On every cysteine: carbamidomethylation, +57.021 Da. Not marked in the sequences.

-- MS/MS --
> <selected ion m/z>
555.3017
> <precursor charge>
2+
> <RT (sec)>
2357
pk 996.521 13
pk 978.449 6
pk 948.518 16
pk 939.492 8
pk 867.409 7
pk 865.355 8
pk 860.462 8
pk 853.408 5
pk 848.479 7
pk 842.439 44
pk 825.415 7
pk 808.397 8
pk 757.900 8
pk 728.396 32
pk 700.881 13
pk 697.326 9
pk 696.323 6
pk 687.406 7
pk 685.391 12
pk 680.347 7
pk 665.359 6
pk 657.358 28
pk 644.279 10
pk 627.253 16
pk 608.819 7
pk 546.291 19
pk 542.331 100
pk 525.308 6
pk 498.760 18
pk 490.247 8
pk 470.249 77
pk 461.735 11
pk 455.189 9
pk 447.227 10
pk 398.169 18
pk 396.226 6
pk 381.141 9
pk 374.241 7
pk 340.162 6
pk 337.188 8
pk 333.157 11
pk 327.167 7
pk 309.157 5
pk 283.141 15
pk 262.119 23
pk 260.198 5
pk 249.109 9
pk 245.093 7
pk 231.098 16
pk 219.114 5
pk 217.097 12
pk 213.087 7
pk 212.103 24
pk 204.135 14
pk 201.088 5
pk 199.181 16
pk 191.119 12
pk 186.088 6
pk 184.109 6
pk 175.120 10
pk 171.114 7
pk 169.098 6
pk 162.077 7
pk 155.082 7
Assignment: LGPNADPANLK - confident
Monoisotopic mass: 1108.5877 Da
Share of listed intensity explained: 55%
Backbone bonds with an ion: 8 of 10
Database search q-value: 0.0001
Precursor neutral mass: 1108.589 Da
Order not fixed by the main ion series: P7-A8, L10-K11
Peak annotations: 155.082 (int. GP) | 169.098 (int. PA) | 171.114 (b2) | 184.109 (int. PN-CO) | 186.088 (int. NA) | 212.103 (int. PN) | 213.087 (int. DP) | 260.198 (y2) | 283.141 (int. PNA) | 340.162 (int. GPNA) | 374.241 (y3) | 396.226 (int. PANL) | 398.169 (int. PNAD) | 461.735 (y9-NH3++) | 470.249 (y9++) | 490.247 (y10-NH3++) | 498.760 (y10++) | 525.308 (y5-NH3) | 542.331 (y5) | 657.358 (y6) | 728.396 (y7) | 825.415 (y8-NH3) | 842.439 (y8) | 939.492 (y9) | 996.521 (y10)

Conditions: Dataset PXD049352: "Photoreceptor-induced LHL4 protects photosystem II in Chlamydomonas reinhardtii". Taxonomy: Chlamydomonas reinhardtii. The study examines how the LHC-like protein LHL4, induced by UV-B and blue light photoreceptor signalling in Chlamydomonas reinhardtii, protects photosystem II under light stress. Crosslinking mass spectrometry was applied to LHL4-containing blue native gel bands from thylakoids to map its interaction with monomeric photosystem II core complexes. The digest was prepared with trypsin. Instrument of acquisition: Orbitrap Exploris 480.